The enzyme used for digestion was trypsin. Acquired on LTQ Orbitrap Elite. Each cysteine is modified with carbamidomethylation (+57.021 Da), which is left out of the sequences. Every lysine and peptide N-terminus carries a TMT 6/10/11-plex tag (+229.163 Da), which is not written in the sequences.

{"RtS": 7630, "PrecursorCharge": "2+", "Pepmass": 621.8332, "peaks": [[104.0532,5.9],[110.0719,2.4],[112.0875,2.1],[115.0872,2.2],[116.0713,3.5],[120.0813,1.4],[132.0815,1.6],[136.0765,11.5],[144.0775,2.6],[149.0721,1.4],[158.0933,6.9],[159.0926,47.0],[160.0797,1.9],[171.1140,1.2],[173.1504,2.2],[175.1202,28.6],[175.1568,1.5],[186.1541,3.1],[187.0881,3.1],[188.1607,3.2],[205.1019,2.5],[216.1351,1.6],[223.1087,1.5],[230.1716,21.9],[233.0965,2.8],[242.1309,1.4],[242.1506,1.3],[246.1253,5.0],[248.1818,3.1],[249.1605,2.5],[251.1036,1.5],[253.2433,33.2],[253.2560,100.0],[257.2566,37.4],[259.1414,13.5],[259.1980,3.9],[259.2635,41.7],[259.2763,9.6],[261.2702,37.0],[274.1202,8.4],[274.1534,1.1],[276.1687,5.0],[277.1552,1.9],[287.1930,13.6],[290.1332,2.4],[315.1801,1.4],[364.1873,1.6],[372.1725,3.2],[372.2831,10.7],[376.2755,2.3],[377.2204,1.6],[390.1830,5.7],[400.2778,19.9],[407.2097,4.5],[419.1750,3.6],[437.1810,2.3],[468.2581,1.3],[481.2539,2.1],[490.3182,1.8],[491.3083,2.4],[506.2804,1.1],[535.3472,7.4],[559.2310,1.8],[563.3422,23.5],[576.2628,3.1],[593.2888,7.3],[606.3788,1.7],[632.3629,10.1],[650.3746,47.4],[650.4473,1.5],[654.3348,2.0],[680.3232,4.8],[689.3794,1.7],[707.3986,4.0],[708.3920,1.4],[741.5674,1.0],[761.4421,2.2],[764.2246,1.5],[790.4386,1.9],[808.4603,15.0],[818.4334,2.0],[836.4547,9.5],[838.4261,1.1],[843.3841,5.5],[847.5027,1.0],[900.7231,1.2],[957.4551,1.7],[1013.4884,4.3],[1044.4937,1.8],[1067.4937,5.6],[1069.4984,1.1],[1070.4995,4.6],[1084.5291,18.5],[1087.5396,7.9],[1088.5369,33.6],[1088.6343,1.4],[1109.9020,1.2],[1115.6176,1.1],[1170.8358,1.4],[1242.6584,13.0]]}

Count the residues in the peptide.
8 residues long.

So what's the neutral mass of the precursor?
The neutral mass is 1241.652 Da, from (m/z − 1.00728) × 2.

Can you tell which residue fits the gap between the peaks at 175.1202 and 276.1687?
The step is 101.0485; threonine (T) has residue mass 101.0477 and matches it.

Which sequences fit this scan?
GLYSWMTR
Certainty: very strong, 99%
Lower-ranked matches: n/a

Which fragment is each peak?
b4 (650.3746), imm W (159.0926), y1 (175.1202), b3 (563.3422), tag ion (230.1716), b2 (400.2778), a5 (808.4603), b1 (287.1930), y2-17 (259.1414), precursor (1242.6584), imm Y (136.0765), a2 (372.2831), b4-18 (632.3629), b5 (836.4547), a3 (535.3472), y4 (593.2888), y1-17 (158.0933), imm M (104.0532), y3-17 (390.1830), y6 (843.3841), y2 (276.1687), y5 (680.3232), y3 (407.2097), a1 (259.1980), int(WMT) (419.1750), y4-17 (576.2628), int(YSW) (437.1810), imm R-17 (112.0875), int(LYS) (364.1873)